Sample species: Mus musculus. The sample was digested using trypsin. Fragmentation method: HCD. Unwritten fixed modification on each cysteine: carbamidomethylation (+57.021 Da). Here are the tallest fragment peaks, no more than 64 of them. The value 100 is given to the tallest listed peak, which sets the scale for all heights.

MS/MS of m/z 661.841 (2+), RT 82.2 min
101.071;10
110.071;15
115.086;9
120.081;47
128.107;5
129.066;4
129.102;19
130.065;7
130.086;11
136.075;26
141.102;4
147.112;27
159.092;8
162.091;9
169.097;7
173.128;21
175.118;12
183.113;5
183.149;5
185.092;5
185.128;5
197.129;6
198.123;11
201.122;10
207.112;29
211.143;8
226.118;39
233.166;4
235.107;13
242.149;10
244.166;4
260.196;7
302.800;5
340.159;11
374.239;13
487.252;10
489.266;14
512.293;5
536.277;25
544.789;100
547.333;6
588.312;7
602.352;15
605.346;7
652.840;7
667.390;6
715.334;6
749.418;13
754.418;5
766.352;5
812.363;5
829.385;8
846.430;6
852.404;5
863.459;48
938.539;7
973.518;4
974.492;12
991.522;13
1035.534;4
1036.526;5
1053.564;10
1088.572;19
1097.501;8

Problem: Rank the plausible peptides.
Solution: FSPQNFIDNIK
Reliability: high, 99%
Lower-ranked matches: none found

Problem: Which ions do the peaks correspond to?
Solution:
m/z 101.071: imm. Q
m/z 120.081: imm. F
m/z 129.102: y1-H2O
m/z 130.086: y1-NH3
m/z 147.112: y1
m/z 185.092: internal SP
m/z 198.123: internal PQ-CO
m/z 207.112: a2
m/z 226.118: internal PQ
m/z 235.107: b2
m/z 260.196: y2
m/z 340.159: internal PQN
m/z 374.239: y3
m/z 489.266: y4
m/z 536.277: y9-NH3(2+)
m/z 544.789: y9(2+)
m/z 602.352: y5
m/z 652.840: parent-H2O(2+)
m/z 749.418: y6
m/z 846.430: y7-NH3
m/z 863.459: y7
m/z 973.518: y8-H2O
m/z 974.492: y8-NH3
m/z 991.522: y8
m/z 1088.572: y9

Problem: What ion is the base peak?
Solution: You are looking at y9(2+) at m/z 544.789, which corresponds to the last 9 residues (PQNFIDNIK), charge 2+.

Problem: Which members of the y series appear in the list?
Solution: y1, y2, y3, y4, y5, y6, y7, y8 and y9.

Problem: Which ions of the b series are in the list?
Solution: b2.

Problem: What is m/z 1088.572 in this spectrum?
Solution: The m/z 1088.572 peak is y9, meaning the last 9 residues (PQNFIDNIK), charge 1+.